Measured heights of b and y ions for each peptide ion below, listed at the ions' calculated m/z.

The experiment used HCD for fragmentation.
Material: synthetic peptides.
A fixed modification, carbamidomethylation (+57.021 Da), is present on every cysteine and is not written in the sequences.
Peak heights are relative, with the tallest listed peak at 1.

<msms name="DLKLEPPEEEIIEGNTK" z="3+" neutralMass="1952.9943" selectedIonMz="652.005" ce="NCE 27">
<masses>147.113 229.118 248.160 331.179 348.700 357.213 362.203 387.721 397.226 419.225 461.748 470.297 526.269 548.267 590.790 599.340 629.812 647.332 661.352 678.338 696.393 703.874 768.396 774.436 863.449 903.478 922.488 1032.521 1051.531 1161.563 1180.573 1258.616 1293.657</masses>
<heights>0.03 0.05 0.04 0.06 0.05 0.03 0.03 0.05 0.04 0.34 0.03 0.06 0.08 0.51 0.15 0.65 0.06 0.08 1.00 0.44 0.18 0.03 0.03 0.31 0.02 0.16 0.15 0.14 0.10 0.03 0.29 0.01 0.09</heights>
<label>"y1" "b2" "y2" "y6++" "b6++" "b3" "y3" "y7++" "b7++" "y4" "b8++" "b4" "b9++" "y5" "b10++" "b5" "y11++" "b11++" "y6" "y12++" "b6" "b12++" "b13++" "y7" "y15++" "y8" "b8" "y9" "b9" "y10" "b10" "y11" "b11"</label>
</msms>

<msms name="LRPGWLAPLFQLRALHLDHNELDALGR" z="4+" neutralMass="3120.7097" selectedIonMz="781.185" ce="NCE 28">
<masses>175.119 232.140 270.192 397.737 416.262 446.264 512.762 525.274 531.289 570.276 610.346 624.037 626.818 640.369 644.373 695.347 696.911 700.074 723.430 745.760 773.415 774.962 776.757 783.775 787.408 794.467 826.789 864.483 867.022 887.458 902.826 926.505 935.552 951.515 964.199 992.094 1024.517 1049.607 1059.564 1118.137 1139.544 1164.632 1200.151</masses>
<heights>0.19 0.08 0.32 0.10 0.70 0.07 1.00 0.08 0.26 0.29 0.25 0.14 0.21 0.09 0.44 0.12 0.08 0.50 0.10 0.53 0.50 0.05 0.11 0.62 0.08 0.17 0.62 0.17 0.10 0.65 0.49 0.10 0.43 0.31 0.08 0.22 0.26 0.97 0.07 0.06 0.08 0.18 0.06</heights>
<label>"y1" "y2" "b2" "b7++" "y4" "b8++" "y9++" "y14+++" "y5" "y10++" "b5" "b16+++" "y11++" "b11++" "y6" "y12++" "b12++" "b18+++" "b6" "b19+++" "y7" "b13++" "y20+++" "b20+++" "y14++" "b7" "b21+++" "b22+++" "b15++" "y8" "b23+++" "b24+++" "b16++" "y25+++" "b25+++" "b17++" "y9" "b18++" "y18++" "b19++" "y10" "y20++" "y21++"</label>
</msms>

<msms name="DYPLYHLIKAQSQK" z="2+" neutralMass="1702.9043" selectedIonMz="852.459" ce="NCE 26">
<masses>147.113 362.203 376.150 489.234 526.814 561.299 608.346 689.394 713.414 789.357 794.946 802.478 902.441 915.562 1015.525 1052.621 1215.684 1342.715</masses>
<heights>0.03 0.09 0.13 0.05 0.03 0.10 0.11 0.11 1.00 0.12 0.68 0.12 0.05 0.17 0.10 0.28 0.12 0.05</heights>
<label>"y1" "y3" "b3" "b4" "y9++" "y5" "y10++" "y6" "y12++" "b6" "y13++" "y7" "b7" "y8" "b8" "y9" "y10" "b11"</label>
</msms>

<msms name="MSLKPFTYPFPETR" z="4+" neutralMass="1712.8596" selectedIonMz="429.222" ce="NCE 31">
<masses>175.119 219.080 251.635 276.167 332.164 352.694 373.695 403.217 405.209 460.259 484.749 502.262 557.312 649.330 704.380 746.383 805.428 968.491</masses>
<heights>0.08 0.07 0.19 0.04 0.03 0.01 0.01 0.05 0.12 0.03 0.03 1.00 0.02 0.02 0.04 0.02 0.40 0.16</heights>
<label>"y1" "b2" "y4++" "y2" "b3" "b6++" "y6++" "b7++" "y3" "b4" "b8++" "y4" "b5" "y5" "b6" "y6" "b7" "b8"</label>
</msms>

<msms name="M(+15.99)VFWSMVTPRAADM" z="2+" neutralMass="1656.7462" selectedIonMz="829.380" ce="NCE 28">
<masses>150.058 247.111 394.180 580.259 660.313 761.361 860.429 991.470 1078.502 1264.581 1411.650</masses>
<heights>0.19 0.49 1.00 0.17 0.52 0.62 0.46 0.42 0.87 0.55 0.47</heights>
<label>"y1" "b2" "b3" "b4" "y6" "y7" "y8" "y9" "y10" "y11" "y12"</label>
</msms>

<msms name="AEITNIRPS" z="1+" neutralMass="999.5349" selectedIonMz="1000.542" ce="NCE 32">
<masses>201.087 203.103 314.171 415.219 529.262 642.346 798.447 800.462 895.500</masses>
<heights>0.13 0.12 0.13 0.15 0.27 0.34 0.97 1.00 0.16</heights>
<label>"b2" "y2" "b3" "b4" "b5" "b6" "b7" "y7" "b8"</label>
</msms>

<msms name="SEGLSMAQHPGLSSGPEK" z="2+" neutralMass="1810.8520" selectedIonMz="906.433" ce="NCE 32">
<masses>147.113 217.082 274.103 276.155 373.208 387.187 430.230 474.219 504.759 517.262 604.294 604.307 669.827 676.297 713.343 717.378 774.399 798.396 804.356 871.452 941.415 1008.511 1136.569 1207.607 1338.647 1425.679</masses>
<heights>0.07 0.14 0.33 0.02 0.08 0.03 0.13 0.02 0.02 0.12 0.14 0.14 0.05 0.02 0.09 0.02 0.12 0.12 0.02 1.00 0.17 0.21 0.05 0.14 0.07 0.09</heights>
<label>"y1" "b2" "b3" "y2" "y3" "b4" "y4" "b5" "y10++" "y5" "y6" "y12++" "y13++" "b7" "y14++" "y7" "y8" "y16++" "b8" "y9" "b9" "y10" "y11" "y12" "y13" "y14"</label>
</msms>

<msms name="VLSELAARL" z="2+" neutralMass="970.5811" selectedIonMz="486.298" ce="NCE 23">
<masses>132.102 213.160 272.184 288.203 300.192 359.240 380.222 420.751 429.234 430.277 436.764 542.318 543.361 613.356 672.404 684.393 759.436 840.494 872.520</masses>
<heights>0.01 0.33 0.01 0.02 0.04 0.06 0.04 0.05 0.04 0.15 0.03 0.03 0.14 0.01 0.09 0.01 1.00 0.01 0.07</heights>
<label>"y1" "b2" "y5++" "y2" "b3" "y3" "y7++" "b8++" "b4" "y4" "y8++" "b5" "y5" "b6" "y6" "b7" "y7" "b8" "y8"</label>
</msms>

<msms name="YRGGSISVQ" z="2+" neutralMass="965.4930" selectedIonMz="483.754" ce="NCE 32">
<masses>147.076 246.145 320.172 361.185 521.247 634.331 721.363 803.437 820.431</masses>
<heights>1.00 0.10 0.03 0.01 0.06 0.10 0.44 0.01 0.25</heights>
<label>"y1" "y2" "b2" "b7++" "b5" "b6" "b7" "y8" "b8"</label>
</msms>

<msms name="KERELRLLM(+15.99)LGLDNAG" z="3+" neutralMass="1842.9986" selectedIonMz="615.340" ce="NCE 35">
<masses>147.076 258.145 261.119 376.146 406.741 414.246 463.283 519.825 543.289 593.342 649.884 678.395 734.937 792.451 849.472</masses>
<heights>0.35 0.02 0.05 0.01 0.04 0.03 0.02 0.10 0.04 0.44 0.16 1.00 0.46 0.94 0.84</heights>
<label>"y2" "b2" "y3" "y4" "b6++" "b3" "b7++" "b8++" "b4" "b9++" "b10++" "b11++" "b12++" "b13++" "b14++"</label>
</msms>

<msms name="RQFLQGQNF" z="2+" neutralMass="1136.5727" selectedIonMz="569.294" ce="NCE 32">
<masses>166.086 273.163 280.129 285.167 337.193 365.703 429.733 432.235 486.754 545.319 673.378 730.399 858.458 972.501</masses>
<heights>0.24 0.03 0.26 0.13 0.06 0.05 0.02 0.27 0.02 0.66 1.00 0.30 0.66 0.18</heights>
<label>"y1" "b4++" "y2" "b2" "b5++" "b6++" "b7++" "b3" "b8++" "b4" "b5" "b6" "b7" "b8"</label>
</msms>

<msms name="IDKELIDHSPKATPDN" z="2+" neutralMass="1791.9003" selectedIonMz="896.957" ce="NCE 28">
<masses>248.088 345.140 357.213 446.188 486.256 517.225 599.340 638.848 654.333 674.367 712.424 718.854 724.891 742.373 773.417 782.902 827.451 829.405 830.931 840.415 964.510 966.464 1051.542 1081.491 1148.595 1194.575 1276.690 1307.659 1347.727 1436.702 1448.774</masses>
<heights>0.09 1.00 0.07 0.19 0.21 0.04 0.25 0.03 0.05 0.05 0.20 0.06 0.31 0.27 0.04 0.39 0.22 0.17 0.52 0.10 0.17 0.29 0.27 0.29 0.03 0.15 0.10 0.09 0.11 0.05 0.40</heights>
<label>"y2" "y3" "b3" "y4" "b4" "y5" "b5" "b11++" "y12++" "b12++" "b6" "y13++" "b13++" "y7" "b14++" "y14++" "b7" "y8" "b15++" "y15++" "b8" "y9" "b9" "y10" "b10" "y11" "b11" "y12" "b12" "y13" "b13"</label>
</msms>

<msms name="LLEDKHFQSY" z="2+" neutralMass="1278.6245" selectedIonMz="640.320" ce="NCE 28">
<masses>182.081 227.175 269.113 356.218 397.172 442.237 462.714 471.245 506.267 527.235 544.240 549.783 583.777 599.340 681.299 736.399 809.394 883.467 924.421 1011.526 1053.464 1166.548</masses>
<heights>0.15 0.55 0.33 0.06 0.09 0.03 0.03 0.06 0.35 0.29 0.05 0.28 0.60 0.03 0.14 0.06 0.16 0.25 0.28 0.25 1.00 0.17</heights>
<label>"y1" "b2" "y2" "b3" "y3" "b7++" "y7++" "b4" "b8++" "y8++" "y4" "b9++" "y9++" "b5" "y5" "b6" "y6" "b7" "y7" "b8" "y8" "y9"</label>
</msms>